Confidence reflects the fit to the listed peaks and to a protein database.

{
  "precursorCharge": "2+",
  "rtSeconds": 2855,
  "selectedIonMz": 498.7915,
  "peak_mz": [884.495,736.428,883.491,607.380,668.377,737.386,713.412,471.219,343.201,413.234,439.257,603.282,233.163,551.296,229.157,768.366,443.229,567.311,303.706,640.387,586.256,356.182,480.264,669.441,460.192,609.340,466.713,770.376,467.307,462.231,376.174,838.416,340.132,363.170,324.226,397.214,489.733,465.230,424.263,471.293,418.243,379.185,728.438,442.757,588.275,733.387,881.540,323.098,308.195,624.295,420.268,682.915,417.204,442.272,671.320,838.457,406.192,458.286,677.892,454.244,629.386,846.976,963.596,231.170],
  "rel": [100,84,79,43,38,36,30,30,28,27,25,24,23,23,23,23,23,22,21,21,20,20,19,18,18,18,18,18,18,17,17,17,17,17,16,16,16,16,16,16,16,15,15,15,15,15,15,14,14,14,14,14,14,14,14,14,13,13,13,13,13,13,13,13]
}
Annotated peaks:
736.428 → y6
883.491 → y7
607.380 → y5
737.386 → b6
233.163 → a2
Candidate: IFELYAIK
Confidence: probable
PTMs: none | Chemical formula: C50H77N9O12 | Explained intensity: 19% | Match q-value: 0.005 | Observed mass: 995.568 Da | Order not fixed by the main ion series: L4-A6, I7-K8

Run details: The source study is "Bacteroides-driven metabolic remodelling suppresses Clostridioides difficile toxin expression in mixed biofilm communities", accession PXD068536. Source organism: Phocaeicola dorei CL02T00C15. Biofilms in SAB+ medium under anaerobic conditions; tryptic digestion; label-free nanoLC (C18 PepSep) coupled to timsTOF Pro in DDA-PASEF mode. The sample: strain: CL02T00C15; medium: SAB+ broth. Digestion was done with trypsin. For these measurements the instrument was timsTOF Pro.